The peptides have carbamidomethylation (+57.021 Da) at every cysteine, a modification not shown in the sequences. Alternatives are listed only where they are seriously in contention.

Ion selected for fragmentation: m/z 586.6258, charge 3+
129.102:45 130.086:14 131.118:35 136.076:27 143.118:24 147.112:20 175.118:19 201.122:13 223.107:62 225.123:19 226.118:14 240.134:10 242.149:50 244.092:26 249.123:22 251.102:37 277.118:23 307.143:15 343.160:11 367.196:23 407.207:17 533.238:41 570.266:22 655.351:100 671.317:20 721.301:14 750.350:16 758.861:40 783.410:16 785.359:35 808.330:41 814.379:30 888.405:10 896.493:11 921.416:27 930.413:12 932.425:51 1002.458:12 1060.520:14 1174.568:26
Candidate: IQNEVNKFNTYTMR
Reliability: 99%
Molecular formula: C76H120N22O24S; Error: -0.6 ppm; Cleavages seen: 9 of 13; From protein: Uncharacterized protein (A0A7M6UDT2); Protein positions: 570-583; Protein's organism: Nasonia vitripennis; Order not fixed by the main ion series: I1-Q2, N3-V5, T12-M13
Assigned peaks:
| m/z | ion |
|---|---|
| 175.118 | y1 |
| 407.207 | y3 |
| 570.266 | y4 |
| 671.317 | y5 |
| 785.359 | y6 |
| 932.425 | y7 |
| 1060.520 | y8 |
| 1174.568 | y9 |
| 758.861 | y12++ |
| 242.149 | b2 |
| 750.350 | y12-NH3++ |
| 814.379 | y13-NH3++ |
| 225.123 | b2-NH3 |
| 343.160 | internal NEV |
| 136.076 | imm(Y) |

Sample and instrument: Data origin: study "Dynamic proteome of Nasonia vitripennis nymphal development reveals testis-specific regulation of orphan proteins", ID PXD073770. The sample was obtained from Nasonia vitripennis. The peptides come from proteins digested with trypsin. For these measurements the instrument was Q Exactive HF.